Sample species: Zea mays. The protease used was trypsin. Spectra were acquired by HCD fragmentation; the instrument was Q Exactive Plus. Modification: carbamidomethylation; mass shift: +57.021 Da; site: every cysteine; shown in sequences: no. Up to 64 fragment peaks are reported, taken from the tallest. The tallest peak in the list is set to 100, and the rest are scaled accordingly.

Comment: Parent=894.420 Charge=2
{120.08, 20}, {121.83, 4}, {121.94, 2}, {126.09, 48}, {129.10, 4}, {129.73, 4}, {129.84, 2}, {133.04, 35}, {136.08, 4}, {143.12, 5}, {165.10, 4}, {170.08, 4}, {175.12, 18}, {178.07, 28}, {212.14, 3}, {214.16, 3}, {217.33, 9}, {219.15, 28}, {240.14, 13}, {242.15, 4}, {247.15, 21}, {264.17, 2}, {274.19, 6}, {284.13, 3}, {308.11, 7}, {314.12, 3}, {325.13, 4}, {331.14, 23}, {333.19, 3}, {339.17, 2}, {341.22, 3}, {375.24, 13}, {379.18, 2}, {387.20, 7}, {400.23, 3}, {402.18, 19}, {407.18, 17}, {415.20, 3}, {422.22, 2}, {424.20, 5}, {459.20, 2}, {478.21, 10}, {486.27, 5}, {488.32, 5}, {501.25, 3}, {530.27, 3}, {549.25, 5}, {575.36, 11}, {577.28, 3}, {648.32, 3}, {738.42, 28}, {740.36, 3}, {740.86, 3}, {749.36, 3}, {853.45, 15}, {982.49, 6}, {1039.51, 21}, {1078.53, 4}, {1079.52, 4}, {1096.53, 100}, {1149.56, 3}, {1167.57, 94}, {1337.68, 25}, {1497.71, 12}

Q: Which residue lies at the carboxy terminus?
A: That is arginine (R).

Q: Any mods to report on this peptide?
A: Modified: yes (malonylation on K4).

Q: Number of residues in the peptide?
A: Residue count: 15.

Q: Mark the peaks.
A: 175.12 y1 +R | 274.19 y2 +V | 375.24 y3 +T | 488.32 y4 +L | 575.36 y5 +S | 738.42 y6 +Y | 853.45 y7 +D | 982.49 y8 +E | 1039.51 y9 +G | 1096.53 y10 +G | 1167.57 y11 +A | 247.15 b2 +VF | 407.18 b3 +C | 1078.53 y10-H2O | 1149.56 y11-H2O | 459.20 b8-H2O^2 | 219.15 a2 | 379.18 a3 | 308.11 FC internal | 120.08 Imm-F | 133.04 Imm-C(cam) | 136.08 Imm-Y | 1079.52 y10-H2O isotope

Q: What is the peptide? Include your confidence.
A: VFCK(mal)AGGEDYSLTVR
Chance of being right: 0.99

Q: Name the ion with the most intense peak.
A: Assignment for m/z 1096.53: y10, i.e. the last 10 residues (GGEDYSLTVR), charge 1+.

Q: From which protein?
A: Hydroxyproline-rich glycoprotein family protein (ZEAMMB73_Zm00001d022421, A0A1D6IMH7), residues 190 to 204 (shared; other genes: 3).

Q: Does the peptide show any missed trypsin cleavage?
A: It has none.

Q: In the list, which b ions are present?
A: b2 and b3.